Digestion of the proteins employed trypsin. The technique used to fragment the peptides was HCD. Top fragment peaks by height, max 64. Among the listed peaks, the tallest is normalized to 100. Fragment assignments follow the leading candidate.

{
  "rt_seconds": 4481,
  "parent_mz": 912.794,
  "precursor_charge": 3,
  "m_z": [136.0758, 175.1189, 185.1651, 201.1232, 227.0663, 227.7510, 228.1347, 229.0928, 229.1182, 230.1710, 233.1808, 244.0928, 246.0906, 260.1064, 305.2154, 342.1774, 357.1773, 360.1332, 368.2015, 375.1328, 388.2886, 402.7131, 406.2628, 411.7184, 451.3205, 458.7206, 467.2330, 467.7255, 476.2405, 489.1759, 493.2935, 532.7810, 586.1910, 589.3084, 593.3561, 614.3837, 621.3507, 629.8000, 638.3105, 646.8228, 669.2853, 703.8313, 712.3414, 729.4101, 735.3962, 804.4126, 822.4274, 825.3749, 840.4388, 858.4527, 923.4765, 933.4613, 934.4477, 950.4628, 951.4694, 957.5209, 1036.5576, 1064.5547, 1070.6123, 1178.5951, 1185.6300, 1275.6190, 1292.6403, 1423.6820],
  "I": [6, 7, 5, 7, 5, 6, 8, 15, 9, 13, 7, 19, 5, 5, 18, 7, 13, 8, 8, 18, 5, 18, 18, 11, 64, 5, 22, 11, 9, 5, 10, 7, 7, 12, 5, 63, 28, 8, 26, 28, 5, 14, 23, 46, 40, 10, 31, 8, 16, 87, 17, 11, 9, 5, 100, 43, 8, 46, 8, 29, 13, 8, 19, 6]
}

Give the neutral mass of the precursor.
By the relation M = (m/z − 1.00728) × 3, M is 2735.360 Da.

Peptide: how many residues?
A total of 18 residues.

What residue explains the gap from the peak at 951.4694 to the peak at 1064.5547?
The two peaks differ by 113.0853; this matches leucine or isoleucine (L/I), residue mass 113.0841.

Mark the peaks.
m/z 451.3205: y1
m/z 614.3837: y2
m/z 729.4101: y3
m/z 858.4527: y4
m/z 957.5209: y5
m/z 1070.6123: y6
m/z 1185.6300: y7
m/z 406.2628: b1
m/z 493.2935: b2
m/z 621.3507: b3
m/z 735.3962: b4
m/z 822.4274: b5
m/z 951.4694: b6
m/z 1064.5547: b7
m/z 1178.5951: b8
m/z 1292.6403: b9
m/z 1423.6820: b10
m/z 840.4388: y4-H2O
m/z 804.4126: b5-H2O
m/z 933.4613: b6-H2O
m/z 934.4477: b6-NH3
m/z 1275.6190: b9-NH3
m/z 593.3561: a3
m/z 923.4765: a6
m/z 1036.5576: a7
m/z 201.1232: internal-DL-CO
m/z 228.1347: internal-LN
m/z 229.0928: internal-NN
m/z 229.1182: internal-DL
m/z 244.0928: internal-QD
m/z 246.0906: internal-NM
m/z 260.1064: internal-MQ
m/z 342.1774: internal-LNN
m/z 357.1773: internal-ELN
m/z 360.1332: internal-NNM
m/z 375.1328: internal-MQD
m/z 489.1759: internal-NMQD
m/z 136.0758: Imm-Y
m/z 305.2154: tag ion

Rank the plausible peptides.
(tmtpro)-TSQNSELNNMQDLVEDYK(tmtpro)
ID confidence: 0.99

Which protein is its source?
Keratin, type II cytoskeletal 2 epidermal (KRT2, P35908), residues 248 to 265.